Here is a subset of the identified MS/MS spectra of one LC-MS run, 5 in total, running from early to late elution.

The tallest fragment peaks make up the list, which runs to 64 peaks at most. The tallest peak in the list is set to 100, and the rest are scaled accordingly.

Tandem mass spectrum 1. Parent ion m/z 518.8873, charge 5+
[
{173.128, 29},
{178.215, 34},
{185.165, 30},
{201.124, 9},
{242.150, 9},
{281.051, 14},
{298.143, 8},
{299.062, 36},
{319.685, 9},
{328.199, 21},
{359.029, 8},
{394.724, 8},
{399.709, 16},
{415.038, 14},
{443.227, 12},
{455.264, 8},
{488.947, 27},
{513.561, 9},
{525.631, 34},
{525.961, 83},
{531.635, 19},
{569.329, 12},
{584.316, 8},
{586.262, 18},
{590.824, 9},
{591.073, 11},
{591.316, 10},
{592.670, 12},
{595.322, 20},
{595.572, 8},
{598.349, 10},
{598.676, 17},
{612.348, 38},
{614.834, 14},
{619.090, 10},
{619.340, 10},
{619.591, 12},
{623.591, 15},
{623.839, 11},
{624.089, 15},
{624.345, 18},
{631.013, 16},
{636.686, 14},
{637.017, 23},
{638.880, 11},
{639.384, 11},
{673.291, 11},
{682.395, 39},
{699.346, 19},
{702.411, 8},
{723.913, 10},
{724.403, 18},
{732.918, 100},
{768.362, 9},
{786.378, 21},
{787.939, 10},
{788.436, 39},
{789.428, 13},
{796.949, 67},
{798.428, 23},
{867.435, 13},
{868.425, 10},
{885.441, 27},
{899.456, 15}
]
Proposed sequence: VLRENADSLQTSLRPHADQLKAK (0.90)
Theoretical neutral mass: 2589.3987 Da
Bond coverage: 9 of 22
Peaks accounted for:
702.411 y6
638.880 y11^2+
682.395 y12^2+
455.264 y12^3+
732.918 y13^2+
488.947 y13^3+
796.949 y14^2+
531.635 y14^3+
569.329 y15^3+
636.686 y17^3+
612.348 b5
399.709 b7^2+
885.441 b8
443.227 b8^2+
201.124 y2-17
723.913 y13-18^2+
724.403 y13-17^2+
787.939 y14-18^2+
788.436 y14-17^2+
595.322 b5-17
867.435 b8-18
868.425 b8-17
185.165 a2
242.150 int(LQ)
637.017 y17^3+ isotope
639.384 y11^2+ isotope

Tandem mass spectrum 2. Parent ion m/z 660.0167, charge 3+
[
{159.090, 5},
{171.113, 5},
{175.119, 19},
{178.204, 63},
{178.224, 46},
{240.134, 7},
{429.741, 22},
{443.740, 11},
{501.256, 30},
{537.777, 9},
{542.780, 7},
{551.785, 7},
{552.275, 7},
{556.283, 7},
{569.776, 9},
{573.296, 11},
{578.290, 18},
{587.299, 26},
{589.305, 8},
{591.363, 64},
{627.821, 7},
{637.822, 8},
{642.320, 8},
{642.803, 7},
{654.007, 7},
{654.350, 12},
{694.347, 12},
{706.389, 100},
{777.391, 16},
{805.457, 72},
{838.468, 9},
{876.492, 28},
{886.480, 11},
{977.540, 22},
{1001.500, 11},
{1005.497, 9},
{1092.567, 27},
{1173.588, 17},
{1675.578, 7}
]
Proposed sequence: SSEKRQAVDTAVDGVFIR (0.90)
Theoretical neutral mass: 1977.0280 Da
Bond coverage: 7 of 17
Peaks accounted for:
175.119 y1
591.363 y5
706.389 y6
805.457 y7
876.492 y8
977.540 y9
1092.567 y10
886.480 b8
443.740 b8^2+
1001.500 b9
501.256 b9^2+
551.785 b10^2+
1173.588 b11
587.299 b11^2+
694.347 b13^2+
429.741 y8-18^2+
537.777 y10-18^2+
542.780 b10-18^2+
578.290 b11-18^2+
627.821 b12-18^2+
654.007 prec-18^3+
654.350 prec-17^3+
171.113 int(AV)

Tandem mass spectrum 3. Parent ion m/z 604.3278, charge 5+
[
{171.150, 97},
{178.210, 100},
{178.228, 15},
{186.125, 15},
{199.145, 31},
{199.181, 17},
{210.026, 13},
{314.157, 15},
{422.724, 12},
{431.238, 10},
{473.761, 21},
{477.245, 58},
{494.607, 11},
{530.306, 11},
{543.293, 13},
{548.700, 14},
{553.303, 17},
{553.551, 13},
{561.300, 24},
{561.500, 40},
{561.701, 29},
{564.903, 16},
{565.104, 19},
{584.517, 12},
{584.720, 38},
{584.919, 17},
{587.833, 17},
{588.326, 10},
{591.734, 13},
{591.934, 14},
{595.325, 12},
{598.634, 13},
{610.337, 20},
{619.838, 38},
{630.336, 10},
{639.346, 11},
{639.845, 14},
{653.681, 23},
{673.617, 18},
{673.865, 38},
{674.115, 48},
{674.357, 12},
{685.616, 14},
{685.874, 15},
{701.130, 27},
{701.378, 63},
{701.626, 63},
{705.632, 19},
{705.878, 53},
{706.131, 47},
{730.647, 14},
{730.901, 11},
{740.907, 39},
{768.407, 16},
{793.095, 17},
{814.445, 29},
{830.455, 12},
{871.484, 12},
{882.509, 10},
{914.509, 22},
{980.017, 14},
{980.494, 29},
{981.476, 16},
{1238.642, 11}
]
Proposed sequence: VVQGKEPAHLMSLFGGKPM[+15.9949]IIYKGGTSR (0.90)
Theoretical neutral mass: 3016.5991 Da
Bond coverage: 12 of 27
Peaks accounted for:
477.245 y5
768.407 y7
1238.642 y11
619.838 y11^2+
740.907 y14^2+
814.445 y15^2+
543.293 y15^3+
914.509 y17^2+
980.017 y18^2+
653.681 y18^3+
793.095 y22^3+
584.517 y27^5+
199.145 b2
473.761 b9^2+
530.306 b10^2+
639.346 b12^2+
588.326 y6-17
630.336 b12-18^2+
171.150 a2
584.720 y27^5+ isotope
584.919 y27^5+ 2nd isotope
639.845 b12^2+ isotope

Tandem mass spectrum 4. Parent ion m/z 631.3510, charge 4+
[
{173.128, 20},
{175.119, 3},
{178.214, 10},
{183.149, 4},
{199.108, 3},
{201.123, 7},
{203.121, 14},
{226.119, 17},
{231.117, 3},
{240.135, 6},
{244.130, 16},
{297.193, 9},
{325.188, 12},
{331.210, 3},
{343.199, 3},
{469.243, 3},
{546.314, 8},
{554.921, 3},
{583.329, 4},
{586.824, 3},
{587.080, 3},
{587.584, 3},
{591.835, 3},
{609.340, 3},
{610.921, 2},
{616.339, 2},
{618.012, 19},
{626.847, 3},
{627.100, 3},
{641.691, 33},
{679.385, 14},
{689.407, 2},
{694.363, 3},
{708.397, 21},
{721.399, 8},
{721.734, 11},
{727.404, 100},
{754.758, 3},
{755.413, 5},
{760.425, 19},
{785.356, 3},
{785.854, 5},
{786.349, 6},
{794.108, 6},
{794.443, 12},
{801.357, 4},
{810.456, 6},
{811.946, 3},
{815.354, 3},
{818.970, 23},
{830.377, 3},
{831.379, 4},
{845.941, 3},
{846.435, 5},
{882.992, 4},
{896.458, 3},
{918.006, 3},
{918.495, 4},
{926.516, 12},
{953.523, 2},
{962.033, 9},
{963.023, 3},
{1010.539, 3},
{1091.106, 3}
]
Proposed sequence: AATVGSLASQPLQERAQALGERLR (0.90)
Theoretical neutral mass: 2521.3725 Da
Bond coverage: 11 of 23
Protein: Apolipoprotein E (APOE, I2CYL7)
Peaks accounted for:
175.119 y1
818.970 y14^2+
546.314 y14^3+
882.992 y15^2+
926.516 y16^2+
618.012 y16^3+
962.033 y17^2+
641.691 y17^3+
679.385 y18^3+
708.397 y19^3+
727.404 y20^3+
760.425 y21^3+
794.108 y22^3+
244.130 b3
343.199 b4
755.413 b15^2+
810.456 y14-17^2+
918.006 y16-17^2+
953.523 y17-17^2+
226.119 b3-18
325.188 b4-18
469.243 b6-18
846.435 b17-17^2+
626.847 prec-18^4+
627.100 prec-17^4+
173.128 int(TV-28)
201.123 int(TV)
794.443 y22^3+ isotope

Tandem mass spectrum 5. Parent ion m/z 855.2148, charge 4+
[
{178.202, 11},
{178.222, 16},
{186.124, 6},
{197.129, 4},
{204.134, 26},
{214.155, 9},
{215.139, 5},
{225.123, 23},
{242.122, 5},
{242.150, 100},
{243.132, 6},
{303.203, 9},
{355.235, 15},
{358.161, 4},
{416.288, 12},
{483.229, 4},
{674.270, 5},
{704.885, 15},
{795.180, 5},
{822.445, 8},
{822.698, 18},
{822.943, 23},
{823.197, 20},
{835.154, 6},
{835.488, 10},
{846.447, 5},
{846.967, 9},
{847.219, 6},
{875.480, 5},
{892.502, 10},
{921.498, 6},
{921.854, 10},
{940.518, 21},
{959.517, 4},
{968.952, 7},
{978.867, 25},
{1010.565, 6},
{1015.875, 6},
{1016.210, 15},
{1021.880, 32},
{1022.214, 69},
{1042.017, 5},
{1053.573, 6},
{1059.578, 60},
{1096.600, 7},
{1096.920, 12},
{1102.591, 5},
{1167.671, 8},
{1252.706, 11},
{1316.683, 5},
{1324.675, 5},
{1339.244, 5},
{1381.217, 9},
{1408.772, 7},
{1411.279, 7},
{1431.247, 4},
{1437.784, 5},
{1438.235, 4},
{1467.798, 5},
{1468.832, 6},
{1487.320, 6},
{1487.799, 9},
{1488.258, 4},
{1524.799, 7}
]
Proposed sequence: IQIEDGSGDAVLSRKVLLDGVQNPRPEDLVGK (0.90)
Theoretical neutral mass: 3416.8263 Da
Bond coverage: 12 of 31
Peaks accounted for:
204.134 y2
303.203 y3
416.288 y4
1010.565 y9
1408.772 y13
704.885 y13^2+
875.480 y16^2+
835.154 y23^3+
892.502 y25^3+
940.518 y27^3+
1467.798 y28^2+
978.867 y28^3+
1021.880 y29^3+
1059.578 y30^3+
242.150 b2
355.235 b3
186.124 y2-18
225.123 b2-17
214.155 a2
358.161 int(IED)
835.488 y23^3+ isotope
1022.214 y29^3+ isotope

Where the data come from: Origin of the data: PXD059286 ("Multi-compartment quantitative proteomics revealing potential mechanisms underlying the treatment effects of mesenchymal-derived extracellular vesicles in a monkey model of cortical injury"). Taxonomy: Macaca mulatta. Conditions of this sample: material: depleted plasma; health: cortical injury of primary motor cortex; time: 14 days after injury (before second infusion). Cleaved with trypsin. Instrument: Orbitrap Fusion Lumos, HCD.